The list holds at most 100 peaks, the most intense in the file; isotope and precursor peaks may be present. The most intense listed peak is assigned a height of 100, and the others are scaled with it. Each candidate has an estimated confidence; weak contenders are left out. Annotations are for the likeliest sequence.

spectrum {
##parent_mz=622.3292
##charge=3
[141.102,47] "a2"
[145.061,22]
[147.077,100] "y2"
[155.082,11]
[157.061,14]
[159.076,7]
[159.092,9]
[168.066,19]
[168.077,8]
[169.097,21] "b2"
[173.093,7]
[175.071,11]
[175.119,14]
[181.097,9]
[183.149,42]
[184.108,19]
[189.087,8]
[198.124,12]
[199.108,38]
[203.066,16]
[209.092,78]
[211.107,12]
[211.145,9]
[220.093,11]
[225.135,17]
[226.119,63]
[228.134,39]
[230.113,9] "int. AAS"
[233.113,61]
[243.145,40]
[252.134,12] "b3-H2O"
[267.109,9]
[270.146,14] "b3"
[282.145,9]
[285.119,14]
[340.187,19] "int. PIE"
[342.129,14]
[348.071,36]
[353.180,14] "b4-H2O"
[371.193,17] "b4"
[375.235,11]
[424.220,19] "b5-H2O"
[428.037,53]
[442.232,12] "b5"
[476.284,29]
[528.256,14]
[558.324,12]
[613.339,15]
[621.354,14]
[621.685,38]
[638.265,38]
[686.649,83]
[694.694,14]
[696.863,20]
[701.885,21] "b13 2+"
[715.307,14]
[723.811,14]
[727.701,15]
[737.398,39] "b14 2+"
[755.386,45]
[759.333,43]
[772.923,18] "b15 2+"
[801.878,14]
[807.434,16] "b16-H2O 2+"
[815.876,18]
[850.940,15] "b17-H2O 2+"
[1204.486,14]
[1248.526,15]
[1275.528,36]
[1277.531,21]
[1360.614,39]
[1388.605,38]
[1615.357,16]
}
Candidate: APTTAYKKTTPIEAASSGA (highly likely, 90%)
Mods: none
Chemical formula: C81H133N21O29
Monoisotopic mass: 1863.9578 Da
Error: +4.3 ppm
Share of listed intensity explained: 22%
Backbone bonds with an ion: 8 of 18
From protein: Hematopoietic lineage cell-specific protein (Hcls1, P49710)
Protein positions: 217-235
Order taken from the database: A1-P2, Y6-E13, G18-A19

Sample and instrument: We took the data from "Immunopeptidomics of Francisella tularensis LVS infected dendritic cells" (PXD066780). Sample preparation did not include digestion with a protease. MS used: Q Exactive.